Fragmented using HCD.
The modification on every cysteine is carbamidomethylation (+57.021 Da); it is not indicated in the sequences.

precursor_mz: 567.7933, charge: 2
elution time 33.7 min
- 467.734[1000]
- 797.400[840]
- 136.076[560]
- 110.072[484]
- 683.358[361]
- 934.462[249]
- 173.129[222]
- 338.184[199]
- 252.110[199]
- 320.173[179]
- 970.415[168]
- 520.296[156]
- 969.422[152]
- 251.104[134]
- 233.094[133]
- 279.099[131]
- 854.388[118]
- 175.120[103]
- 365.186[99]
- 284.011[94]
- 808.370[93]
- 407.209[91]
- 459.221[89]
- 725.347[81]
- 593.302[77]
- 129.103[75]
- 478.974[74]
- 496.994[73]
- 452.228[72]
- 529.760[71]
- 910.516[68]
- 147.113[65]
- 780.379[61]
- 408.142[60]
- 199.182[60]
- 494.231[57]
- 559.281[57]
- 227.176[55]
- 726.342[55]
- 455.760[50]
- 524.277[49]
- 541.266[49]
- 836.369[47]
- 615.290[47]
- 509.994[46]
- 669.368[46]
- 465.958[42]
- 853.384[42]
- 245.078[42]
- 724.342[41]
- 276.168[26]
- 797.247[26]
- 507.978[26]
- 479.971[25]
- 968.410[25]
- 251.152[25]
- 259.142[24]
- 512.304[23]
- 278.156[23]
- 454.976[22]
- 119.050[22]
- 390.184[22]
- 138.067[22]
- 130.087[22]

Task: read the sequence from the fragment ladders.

Precursor: m/z 567.7933; charge: 2+; neutral mass: 1133.572 Da.

Starting from water plus a proton (19.018), the y series reads from the C-terminus:
y1 175.120: +156.102 = R
y2 276.168: +101.048 = T
y3 407.209: +131.041 = M
y4 520.296: +113.087 = L/I
y5 683.358: +163.062 = Y
y6 797.400: +114.042 = N
y7 934.462: +137.062 = H
From the last y ion to the intact peptide (MH+): 200.12 = a mass that would fit L/I + S, or T + V

b ions in order from the N-terminus, measured from a proton (1.007):
b? 338.184: +337.177 = a gap, not read here
b? 452.228: +114.044 = N
b? 615.290: +163.062 = Y

So far the sequence reads [200.12]HNYLMTR, with masses in place of the unread parts. Each L may be isoleucine.

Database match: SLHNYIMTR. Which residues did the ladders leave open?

200.12 Da is SL, whose residues add up to 200.116.
Total: 1133.565 Da calculated, 1133.572 Da from the precursor.

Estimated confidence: very strong, 99%
Peak identities: 175.120 y1; 276.168 y2; 407.209 y3; 520.296 y4; 683.358 y5; 797.400 y6; 934.462 y7; 467.734 y7²⁺; 524.277 y8²⁺; 338.184 b3; 452.228 b4; 615.290 b5; 259.142 y2-NH3; 390.184 y3-NH3; 780.379 y6-NH3; 459.221 y7-NH3²⁺; 320.173 b3-H2O; 173.129 a2; 559.281 parent-NH3²⁺; 251.152 LH internal; 252.110 HN internal; 110.072 H immonium; 136.076 Y immonium